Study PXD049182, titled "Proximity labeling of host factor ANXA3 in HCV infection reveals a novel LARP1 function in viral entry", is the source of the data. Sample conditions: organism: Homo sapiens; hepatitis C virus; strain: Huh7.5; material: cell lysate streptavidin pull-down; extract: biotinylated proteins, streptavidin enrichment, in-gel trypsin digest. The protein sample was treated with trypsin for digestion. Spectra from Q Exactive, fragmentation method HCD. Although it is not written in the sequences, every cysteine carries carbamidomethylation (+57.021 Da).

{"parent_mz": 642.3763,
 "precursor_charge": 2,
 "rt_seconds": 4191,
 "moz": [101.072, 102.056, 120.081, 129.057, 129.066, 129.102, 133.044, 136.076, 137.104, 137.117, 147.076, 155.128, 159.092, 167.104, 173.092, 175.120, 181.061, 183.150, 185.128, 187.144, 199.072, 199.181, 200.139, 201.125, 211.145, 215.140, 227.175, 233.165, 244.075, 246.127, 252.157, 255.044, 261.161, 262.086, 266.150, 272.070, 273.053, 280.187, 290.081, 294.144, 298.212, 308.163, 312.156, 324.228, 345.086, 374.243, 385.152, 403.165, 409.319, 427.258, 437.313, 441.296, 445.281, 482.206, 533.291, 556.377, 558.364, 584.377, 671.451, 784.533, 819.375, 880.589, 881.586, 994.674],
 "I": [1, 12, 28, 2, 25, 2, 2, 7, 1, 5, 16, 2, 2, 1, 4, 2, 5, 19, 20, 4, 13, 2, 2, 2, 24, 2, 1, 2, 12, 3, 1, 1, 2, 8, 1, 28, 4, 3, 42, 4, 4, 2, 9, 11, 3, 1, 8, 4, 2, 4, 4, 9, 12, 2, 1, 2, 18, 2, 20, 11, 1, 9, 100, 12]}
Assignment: ECLPLIIFLR[Label:13C(6)15N(4)]
Posterior probability: 0.99
Modified residues: a heavy SILAC label on R10 | Molecular formula: C54[13C]6H100N10[15N]4O14S | Calculated monoisotopic mass: 1282.7347 Da | Explained intensity: 71% | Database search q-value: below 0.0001 | From protein: Small ribosomal subunit protein eS4, X isoform (RPS4X, P62701) | Precursor neutral mass: 1282.738 Da | Order not shown by the fragments: E1-C2
Labelled peaks: a1 102.056 | imm F 120.081 | imm C(cam) 133.044 | int. LP-CO 183.150 | y1 185.128 | int. LI-CO 199.181 | int. LP 211.145 | int. LI 227.175 | int. IF-CO 233.165 | int. IF 261.161 | a2 262.086 | b2-H2O 272.070 | b2 290.081 | y2 298.212 | int. LPL 324.228 | int. IIF 374.243 | b3-H2O 385.152 | b3 403.165 | int. LPLI 437.313 | y7++ 441.296 | y3 445.281 | b4-H2O 482.206 | y4 558.364 | y5 671.451 | y6 784.533 | y7 881.586 | y8 994.674